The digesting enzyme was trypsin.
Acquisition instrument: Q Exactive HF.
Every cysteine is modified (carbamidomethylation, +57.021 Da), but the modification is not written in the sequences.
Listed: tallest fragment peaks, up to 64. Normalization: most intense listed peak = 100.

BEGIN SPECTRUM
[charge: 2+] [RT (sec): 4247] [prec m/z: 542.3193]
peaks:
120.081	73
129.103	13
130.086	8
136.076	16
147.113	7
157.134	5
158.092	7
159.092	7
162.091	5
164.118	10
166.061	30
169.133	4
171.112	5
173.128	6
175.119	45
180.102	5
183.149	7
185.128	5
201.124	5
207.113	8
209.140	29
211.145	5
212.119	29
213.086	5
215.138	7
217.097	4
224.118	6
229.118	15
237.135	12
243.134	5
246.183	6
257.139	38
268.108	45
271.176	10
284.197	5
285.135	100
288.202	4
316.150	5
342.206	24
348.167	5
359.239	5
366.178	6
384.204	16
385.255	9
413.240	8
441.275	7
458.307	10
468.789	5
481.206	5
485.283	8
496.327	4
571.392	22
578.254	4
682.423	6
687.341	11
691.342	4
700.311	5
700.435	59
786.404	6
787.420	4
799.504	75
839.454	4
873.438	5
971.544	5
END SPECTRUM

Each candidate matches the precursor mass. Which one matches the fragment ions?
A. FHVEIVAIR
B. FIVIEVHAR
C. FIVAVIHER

Answer: A
Matched b and y ions by option: 10 for A, 2 for B and 2 for C.

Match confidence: 0.99
Fragment ions: 120.08 is imm F | 157.13 is AI-CO internal | 158.09 is y(1)-NH3 | 171.11 is VA internal | 175.12 is y(1) | 185.13 is AI internal | 201.12 is VE-CO internal | 209.14 is HV-CO internal | 215.14 is EI-CO internal | 229.12 is VE internal | 237.14 is HV internal | 243.13 is EI internal | 257.14 is a(2) | 271.18 is y(2)-NH3 | 284.20 is IVA internal | 285.14 is b(2) | 288.20 is y(2) | 342.21 is y(6)-NH3++ | 348.17 is HVE-H2O internal | 359.24 is y(3) | 366.18 is HVE internal | 384.20 is b(3) | 413.24 is EIVA internal | 458.31 is y(4) | 468.79 is y(8)++ | 571.39 is y(5) | 682.42 is y(6)-H2O | 700.44 is y(6) | 799.50 is y(7)